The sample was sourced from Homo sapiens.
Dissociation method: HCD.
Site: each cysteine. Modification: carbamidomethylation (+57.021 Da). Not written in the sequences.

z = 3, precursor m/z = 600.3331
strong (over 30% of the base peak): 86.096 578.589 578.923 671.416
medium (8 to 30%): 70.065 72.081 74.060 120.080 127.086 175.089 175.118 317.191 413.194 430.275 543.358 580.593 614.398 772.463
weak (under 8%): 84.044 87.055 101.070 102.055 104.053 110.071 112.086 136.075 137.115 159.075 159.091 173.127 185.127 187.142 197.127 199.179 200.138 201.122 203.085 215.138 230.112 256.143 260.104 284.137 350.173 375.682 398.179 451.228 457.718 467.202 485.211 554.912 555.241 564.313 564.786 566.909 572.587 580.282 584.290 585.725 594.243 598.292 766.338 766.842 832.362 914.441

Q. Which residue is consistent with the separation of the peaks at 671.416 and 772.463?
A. Peak-to-peak difference 101.047; matches threonine (T), residue mass 101.048.

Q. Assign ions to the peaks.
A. immonium P (70.065) | immonium T (74.060) | immonium L/I (86.096) | immonium N (87.055) | immonium R-17 (112.086) | internal TG (159.075) | immonium W (159.091) | internal SI-28 (173.127) | y1 (175.118) | internal AL (185.127) | internal IT-28 (187.142) | internal IT-18 (197.127) | internal SI (201.122) | internal IT (215.138) | internal TGA (230.112) | a2 (256.143) | b2 (284.137) | y3 (317.191) | b3 (398.179) | y4 (430.275) | b4-18 (467.202) | b4 (485.211) | y5 (543.358) | b5-18 (580.282) | b5 (598.292) | y6 (614.398) | y7 (671.416) | y8 (772.463)

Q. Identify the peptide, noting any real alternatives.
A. PWNSITSGALTGAILAAR
P(correct): 0.99
Alternative assignments: n/a

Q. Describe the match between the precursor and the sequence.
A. The m/z should be 600.3319 in theory, so the error is +2.1 ppm.

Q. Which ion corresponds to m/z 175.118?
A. The identity of the m/z 175.118 peak is y1: the last residue (R), charge 1+.

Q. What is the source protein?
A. Mitochondrial import inner membrane translocase subunit Tim17-A (TIMM17A, Q99595), residues 89 to 106.